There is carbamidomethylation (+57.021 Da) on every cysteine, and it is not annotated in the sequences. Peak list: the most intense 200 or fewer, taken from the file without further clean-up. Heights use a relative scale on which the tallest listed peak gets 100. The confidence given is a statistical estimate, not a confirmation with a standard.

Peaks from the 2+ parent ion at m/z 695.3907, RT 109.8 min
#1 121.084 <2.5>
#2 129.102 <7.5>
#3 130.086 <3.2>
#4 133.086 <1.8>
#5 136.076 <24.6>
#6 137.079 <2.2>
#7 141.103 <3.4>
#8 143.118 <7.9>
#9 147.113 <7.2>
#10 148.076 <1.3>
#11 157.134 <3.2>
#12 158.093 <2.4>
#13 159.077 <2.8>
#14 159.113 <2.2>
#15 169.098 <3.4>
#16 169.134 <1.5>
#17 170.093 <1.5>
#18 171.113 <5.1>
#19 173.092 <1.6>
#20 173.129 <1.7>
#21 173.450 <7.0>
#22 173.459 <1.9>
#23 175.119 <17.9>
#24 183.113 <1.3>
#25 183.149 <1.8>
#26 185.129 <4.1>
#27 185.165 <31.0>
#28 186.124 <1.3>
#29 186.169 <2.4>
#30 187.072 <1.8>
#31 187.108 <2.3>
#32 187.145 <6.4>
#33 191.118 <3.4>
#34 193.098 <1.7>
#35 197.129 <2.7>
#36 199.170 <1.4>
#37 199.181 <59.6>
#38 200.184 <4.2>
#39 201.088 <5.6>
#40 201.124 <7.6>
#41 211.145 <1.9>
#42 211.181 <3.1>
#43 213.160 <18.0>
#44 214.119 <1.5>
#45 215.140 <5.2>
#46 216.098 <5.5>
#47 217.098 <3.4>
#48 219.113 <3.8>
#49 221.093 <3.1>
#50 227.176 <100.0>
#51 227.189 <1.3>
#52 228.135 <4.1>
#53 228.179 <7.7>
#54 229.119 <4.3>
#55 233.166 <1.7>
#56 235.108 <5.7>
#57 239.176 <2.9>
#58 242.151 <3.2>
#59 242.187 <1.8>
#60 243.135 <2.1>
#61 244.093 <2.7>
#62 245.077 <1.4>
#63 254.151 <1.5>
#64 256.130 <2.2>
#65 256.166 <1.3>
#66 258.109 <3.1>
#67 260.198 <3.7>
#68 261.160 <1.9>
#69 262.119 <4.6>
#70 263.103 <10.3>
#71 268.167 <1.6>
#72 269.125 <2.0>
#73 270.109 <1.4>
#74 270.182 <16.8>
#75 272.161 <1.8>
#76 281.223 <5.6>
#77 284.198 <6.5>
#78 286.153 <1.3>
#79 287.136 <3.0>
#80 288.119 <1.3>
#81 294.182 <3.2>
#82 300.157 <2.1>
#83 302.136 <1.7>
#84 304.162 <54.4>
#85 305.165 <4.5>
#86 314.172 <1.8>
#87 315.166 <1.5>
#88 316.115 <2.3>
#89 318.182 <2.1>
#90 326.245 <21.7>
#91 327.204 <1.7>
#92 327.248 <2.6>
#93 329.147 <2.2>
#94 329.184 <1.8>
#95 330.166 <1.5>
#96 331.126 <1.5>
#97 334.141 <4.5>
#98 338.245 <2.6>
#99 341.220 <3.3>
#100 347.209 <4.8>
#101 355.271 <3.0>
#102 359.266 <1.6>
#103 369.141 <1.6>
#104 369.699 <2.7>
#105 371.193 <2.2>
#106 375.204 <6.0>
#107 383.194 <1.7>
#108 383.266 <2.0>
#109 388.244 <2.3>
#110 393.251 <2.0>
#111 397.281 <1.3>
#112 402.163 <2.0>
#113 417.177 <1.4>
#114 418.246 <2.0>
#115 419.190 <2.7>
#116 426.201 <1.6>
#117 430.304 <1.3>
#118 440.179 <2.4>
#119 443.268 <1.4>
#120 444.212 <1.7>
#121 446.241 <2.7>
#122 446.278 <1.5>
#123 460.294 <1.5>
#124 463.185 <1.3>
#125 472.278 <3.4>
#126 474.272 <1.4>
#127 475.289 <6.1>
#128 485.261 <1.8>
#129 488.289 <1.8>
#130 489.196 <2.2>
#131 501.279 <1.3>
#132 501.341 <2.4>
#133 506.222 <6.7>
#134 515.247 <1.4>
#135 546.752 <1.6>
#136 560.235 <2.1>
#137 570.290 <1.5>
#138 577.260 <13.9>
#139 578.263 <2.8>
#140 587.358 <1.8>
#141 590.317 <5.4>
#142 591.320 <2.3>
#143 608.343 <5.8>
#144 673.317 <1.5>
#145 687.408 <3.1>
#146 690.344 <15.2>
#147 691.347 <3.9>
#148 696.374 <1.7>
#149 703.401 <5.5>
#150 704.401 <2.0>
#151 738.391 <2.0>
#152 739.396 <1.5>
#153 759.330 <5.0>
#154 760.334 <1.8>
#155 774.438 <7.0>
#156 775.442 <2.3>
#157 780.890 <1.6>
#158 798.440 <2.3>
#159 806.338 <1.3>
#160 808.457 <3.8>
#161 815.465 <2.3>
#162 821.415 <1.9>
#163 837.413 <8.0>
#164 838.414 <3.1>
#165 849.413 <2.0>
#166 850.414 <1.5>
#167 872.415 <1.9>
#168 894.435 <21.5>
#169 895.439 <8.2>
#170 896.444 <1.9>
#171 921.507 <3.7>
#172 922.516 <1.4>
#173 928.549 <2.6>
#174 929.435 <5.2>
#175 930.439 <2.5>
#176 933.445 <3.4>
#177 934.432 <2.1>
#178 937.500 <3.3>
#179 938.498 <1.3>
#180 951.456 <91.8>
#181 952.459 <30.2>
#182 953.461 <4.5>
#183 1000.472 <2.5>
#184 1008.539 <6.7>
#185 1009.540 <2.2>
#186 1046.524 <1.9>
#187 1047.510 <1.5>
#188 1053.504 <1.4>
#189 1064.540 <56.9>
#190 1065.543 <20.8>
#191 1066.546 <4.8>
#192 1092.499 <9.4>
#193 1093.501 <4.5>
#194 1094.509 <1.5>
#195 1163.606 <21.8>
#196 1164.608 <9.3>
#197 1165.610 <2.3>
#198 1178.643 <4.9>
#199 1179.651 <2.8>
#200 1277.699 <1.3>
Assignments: internal-LG-28 at 143.118, internal-LA-28 at 157.134, y1-17 at 158.093, internal-AS at 159.077, internal-LG at 171.113, y1 at 175.119, internal-LA at 185.129, internal-LV-28 at 185.165, internal-LV-28 isotope at 186.169, a2 at 199.181, a2 isotope at 200.184, internal-LV at 213.160, b2 at 227.176, internal-LGG at 228.135, b2 isotope at 228.179, internal-FL-28 at 233.166, internal-DE at 245.077, internal-LAS-18 at 254.151, internal-FL at 261.160, internal-GGF at 262.119, internal-VLG at 270.182, internal-LAS at 272.161, y2-18 at 286.153, y2-17 at 287.136, y2 at 304.162, y2 isotope at 305.165, internal-GFL at 318.182, b3 at 326.245, internal-VLGG at 327.204, b3 isotope at 327.248, internal-LGGF at 375.204, internal-LVLG at 383.266, y3-17 at 402.163, y3 at 419.190, y4-17 at 489.196, y4 at 506.222, y5-17 at 560.235, y5 at 577.260, y5 isotope at 578.263, y6-17 at 673.317, y6 at 690.344, y6 isotope at 691.347, y7 at 837.413, y7 isotope at 838.414, y8 at 894.435, y8 isotope at 895.439, y8 2nd isotope at 896.444, y9-18 at 933.445, y9-17 at 934.432, y9 at 951.456, y9 isotope at 952.459, y9 2nd isotope at 953.461, y10-18 at 1046.524, y10-17 at 1047.510, y10 at 1064.540, y10 isotope at 1065.543, y10 2nd isotope at 1066.546, y11 at 1163.606, y11 isotope at 1164.608, y11 2nd isotope at 1165.610
Potential peptides:
1. LLVLGGFLASDER | 99%
Mods: none
Chemical formula: C63H104N16O19
Theoretical neutral mass: 1388.7664 Da
Explained intensity: 64%
Protein's organism: Fusobacterium nucleatum
Neutral mass: 1388.767 Da
Order not fixed by the main ion series: none

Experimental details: The sample analysed here came from Fusobacterium nucleatum subsp. nucleatum ATCC 23726. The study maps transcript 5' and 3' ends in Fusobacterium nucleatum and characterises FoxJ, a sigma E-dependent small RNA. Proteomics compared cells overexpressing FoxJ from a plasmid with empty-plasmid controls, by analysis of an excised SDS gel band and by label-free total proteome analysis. The protein sample was treated with trypsin for digestion. The spectra come from Orbitrap Fusion, and fragmentation was by HCD.